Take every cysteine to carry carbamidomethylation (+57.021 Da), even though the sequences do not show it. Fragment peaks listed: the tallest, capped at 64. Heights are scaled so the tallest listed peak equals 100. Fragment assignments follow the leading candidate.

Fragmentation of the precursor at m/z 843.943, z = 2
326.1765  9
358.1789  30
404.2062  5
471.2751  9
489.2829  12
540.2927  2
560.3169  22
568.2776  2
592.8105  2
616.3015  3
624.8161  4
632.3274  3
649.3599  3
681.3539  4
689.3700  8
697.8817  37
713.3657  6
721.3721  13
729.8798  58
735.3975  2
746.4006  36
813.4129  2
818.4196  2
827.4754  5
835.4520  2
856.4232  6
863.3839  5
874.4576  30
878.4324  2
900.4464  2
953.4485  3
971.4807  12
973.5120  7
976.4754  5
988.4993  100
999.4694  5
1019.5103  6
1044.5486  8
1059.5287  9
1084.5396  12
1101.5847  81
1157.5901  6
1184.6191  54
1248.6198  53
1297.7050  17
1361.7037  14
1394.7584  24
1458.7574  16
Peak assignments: y4 489.28 | y5 560.32 | y6 746.40 | y7 874.46 | y8 988.50 | y9 1101.58 | y10 1248.62 | y10(2+) 624.82 | y11 1361.70 | y11(2+) 681.35 | y12 1458.76 | y12(2+) 729.88 | b3 326.18 | b7 813.41 | y4-H2O 471.28 | y8-NH3 971.48 | y10-CH4SO 1184.62 | y10-CH4SO(2+) 592.81 | y10-NH3(2+) 616.30 | y11-CH4SO 1297.71 | y11-CH4SO(2+) 649.36 | y12-CH4SO 1394.76 | y12-CH4SO(2+) 697.88 | y12-NH3(2+) 721.37 | b5-H2O 568.28 | int PLM(ox) 358.18 | int PLM(ox)INQ 713.37
ID: DLPLM(ox)INQWANVTR (90%)
Modified residues: oxidation on M5
Chemical formula: C74H119N21O22S
Calculated mass: 1685.8559 Da
Intensity explained: 86%
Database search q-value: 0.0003
Measured neutral mass: 1685.871 Da
Residues whose order the peaks leave open: D1-L2, N11-R14

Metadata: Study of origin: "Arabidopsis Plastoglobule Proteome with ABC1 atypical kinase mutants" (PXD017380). The analysed material came from Arabidopsis thaliana. Peptides were produced with trypsin as the protease. The data come from Q Exactive.